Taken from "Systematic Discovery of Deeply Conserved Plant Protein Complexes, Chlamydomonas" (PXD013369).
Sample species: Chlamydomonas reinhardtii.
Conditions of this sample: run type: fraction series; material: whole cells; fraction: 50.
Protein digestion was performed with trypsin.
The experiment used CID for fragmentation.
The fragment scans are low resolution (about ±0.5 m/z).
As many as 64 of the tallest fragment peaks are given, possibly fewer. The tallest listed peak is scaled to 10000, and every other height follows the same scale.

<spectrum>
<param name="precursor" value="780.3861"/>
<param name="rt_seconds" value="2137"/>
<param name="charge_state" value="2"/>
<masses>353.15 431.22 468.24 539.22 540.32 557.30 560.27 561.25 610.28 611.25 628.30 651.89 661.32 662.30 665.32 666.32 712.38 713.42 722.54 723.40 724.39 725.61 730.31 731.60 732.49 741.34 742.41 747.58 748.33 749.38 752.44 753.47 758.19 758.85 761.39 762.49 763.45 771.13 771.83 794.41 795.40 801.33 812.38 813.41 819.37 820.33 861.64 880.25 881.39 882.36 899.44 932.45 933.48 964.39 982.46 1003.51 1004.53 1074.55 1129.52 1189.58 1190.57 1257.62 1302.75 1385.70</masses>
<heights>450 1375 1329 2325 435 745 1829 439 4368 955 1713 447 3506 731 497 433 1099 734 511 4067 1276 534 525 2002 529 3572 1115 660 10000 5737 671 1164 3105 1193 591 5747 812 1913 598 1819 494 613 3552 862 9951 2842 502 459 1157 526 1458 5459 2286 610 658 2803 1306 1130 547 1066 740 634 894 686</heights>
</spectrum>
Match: EQLDAALASTEQQR
Chance of being right: 0.99
Modifications: none; Formula: C63H106N20O26; Monoisotopic mass: 1558.7587 Da; Mass error: -0.7 ppm; Cleavages seen: 12 of 13; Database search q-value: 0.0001; Source protein: Uncharacterized protein (CHLRE_07g336750v5, A0A2K3DKA0); Residues: 1317-1330; Taxon: Chlamydomonas reinhardtii; Precursor neutral mass: 1558.758 Da; Residues the ladder does not order: E1-Q2
Interpreted peaks: b3-H2O at 353.15; y3 at 431.22; b4-H2O at 468.24; b5-H2O at 539.22; b5 at 557.30; y4 at 560.27; y4 M+1 at 561.25; b6-H2O at 610.28; b6 at 628.30; y12²⁺ at 651.89; y5 at 661.32; y5 M+1 at 662.30; b7-H2O at 723.40; y6-H2O at 730.31; b7 at 741.34; b7 M+1 at 742.41; y6 at 748.33; y6 M+1 at 749.38; p-H2O²⁺ at 771.13; b8-H2O at 794.41; y7-H2O at 801.33; b8 at 812.38; b8 M+1 at 813.41; y7 at 819.37; y7 M+1 at 820.33; b9-H2O at 881.39; b9 at 899.44; y8 at 932.45; y8 M+1 at 933.48; b10-H2O at 982.46; y9 at 1003.51; y9 M+1 at 1004.53; y10 at 1074.55; b11 at 1129.52; y11 at 1189.58; y11 M+1 at 1190.57; b12 at 1257.62; y12 at 1302.75; b13 at 1385.70